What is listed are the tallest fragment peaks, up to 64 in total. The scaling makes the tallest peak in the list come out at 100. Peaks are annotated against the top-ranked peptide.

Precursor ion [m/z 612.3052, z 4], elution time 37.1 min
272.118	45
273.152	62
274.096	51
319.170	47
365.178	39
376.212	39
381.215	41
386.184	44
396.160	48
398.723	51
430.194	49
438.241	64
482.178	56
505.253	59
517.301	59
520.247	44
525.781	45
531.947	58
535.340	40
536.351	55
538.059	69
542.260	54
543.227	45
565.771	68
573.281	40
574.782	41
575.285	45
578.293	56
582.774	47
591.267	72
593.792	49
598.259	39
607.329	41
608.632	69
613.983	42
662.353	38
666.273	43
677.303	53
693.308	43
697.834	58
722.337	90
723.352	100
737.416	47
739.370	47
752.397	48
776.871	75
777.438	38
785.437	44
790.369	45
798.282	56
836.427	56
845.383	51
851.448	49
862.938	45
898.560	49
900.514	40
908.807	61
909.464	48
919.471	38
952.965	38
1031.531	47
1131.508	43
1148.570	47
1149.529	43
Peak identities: none
Peptide candidates: not identified
Precursor neutral mass: 2445.192 Da

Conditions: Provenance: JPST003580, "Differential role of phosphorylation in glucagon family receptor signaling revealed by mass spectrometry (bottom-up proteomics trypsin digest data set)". The sample originates from Homo sapiens. Sample details: strain: FreeStyle 293-F; material: cells; treatment: glucagon (1-29); dose: 1 µM; time: 10 min. The protease used was trypsin.